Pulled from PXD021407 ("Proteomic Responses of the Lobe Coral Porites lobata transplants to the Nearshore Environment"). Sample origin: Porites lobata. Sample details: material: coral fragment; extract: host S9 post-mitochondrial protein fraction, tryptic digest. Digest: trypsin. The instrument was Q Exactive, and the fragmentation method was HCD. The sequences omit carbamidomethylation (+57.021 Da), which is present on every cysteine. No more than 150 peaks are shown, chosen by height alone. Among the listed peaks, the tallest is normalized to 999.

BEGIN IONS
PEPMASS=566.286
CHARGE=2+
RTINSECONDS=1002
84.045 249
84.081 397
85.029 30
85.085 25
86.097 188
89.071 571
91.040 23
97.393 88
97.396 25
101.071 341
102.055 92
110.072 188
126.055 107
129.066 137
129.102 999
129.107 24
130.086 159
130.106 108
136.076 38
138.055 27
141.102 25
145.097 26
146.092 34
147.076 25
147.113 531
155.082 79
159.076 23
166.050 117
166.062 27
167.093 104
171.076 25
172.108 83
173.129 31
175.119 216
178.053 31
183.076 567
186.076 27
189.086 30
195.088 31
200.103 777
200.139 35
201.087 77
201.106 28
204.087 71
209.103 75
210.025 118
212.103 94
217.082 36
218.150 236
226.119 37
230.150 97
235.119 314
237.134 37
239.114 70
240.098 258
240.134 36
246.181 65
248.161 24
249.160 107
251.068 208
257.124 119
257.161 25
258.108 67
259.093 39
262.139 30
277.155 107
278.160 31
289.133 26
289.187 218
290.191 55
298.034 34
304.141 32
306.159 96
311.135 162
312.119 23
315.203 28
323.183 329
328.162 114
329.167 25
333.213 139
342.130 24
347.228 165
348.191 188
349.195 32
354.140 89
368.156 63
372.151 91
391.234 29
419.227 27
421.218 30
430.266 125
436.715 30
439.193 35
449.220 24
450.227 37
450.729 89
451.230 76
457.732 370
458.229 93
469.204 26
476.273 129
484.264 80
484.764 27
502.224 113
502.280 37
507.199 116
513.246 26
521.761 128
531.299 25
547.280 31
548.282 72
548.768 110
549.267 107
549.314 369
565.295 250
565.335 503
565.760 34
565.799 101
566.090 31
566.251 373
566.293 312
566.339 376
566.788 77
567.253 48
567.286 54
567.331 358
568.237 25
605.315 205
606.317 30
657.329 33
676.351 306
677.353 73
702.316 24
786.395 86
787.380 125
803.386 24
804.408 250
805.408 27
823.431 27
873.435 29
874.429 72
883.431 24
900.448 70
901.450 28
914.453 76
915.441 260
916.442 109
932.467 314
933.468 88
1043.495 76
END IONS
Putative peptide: AQQQAEETVK (near certain)
PTMs: none; Elemental formula: C46H78N14O19; Calculated mass: 1130.5568 Da; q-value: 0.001; Protein match: Aminopeptidase (PLOB_00050109, A0ABN8Q0E9); Taxon: Porites lobata
Annotation: 84.045 E-H2O immonium, 84.081 K-NH3 immonium, 85.085 K-NH3 immonium 13C, 101.071 Q immonium, 102.055 E immonium, 129.102 y1-H2O, 130.086 y1-NH3, 130.106 y1-H2O 13C, 147.113 y1, 172.108 a2, 183.076 b2-NH3, 200.103 b2, 201.106 b2 13C, 246.181 y2, 311.135 b3-NH3, 328.162 b3, 329.167 b3 13C, 347.228 y3, 439.193 b4-NH3, 457.732 y8-H2O 2+, 476.273 y4, 521.761 y9-H2O 2+, 605.315 y5, 606.317 y5 13C, 676.351 y6, 677.353 y6 13C, 786.395 y7-H2O, 787.380 y7-NH3, 804.408 y7, 805.408 y7 13C, 914.453 y8-H2O, 915.441 y8-NH3, 916.442 y8-NH3 13C, 932.467 y8, 933.468 y8 13C, 1043.495 y9-NH3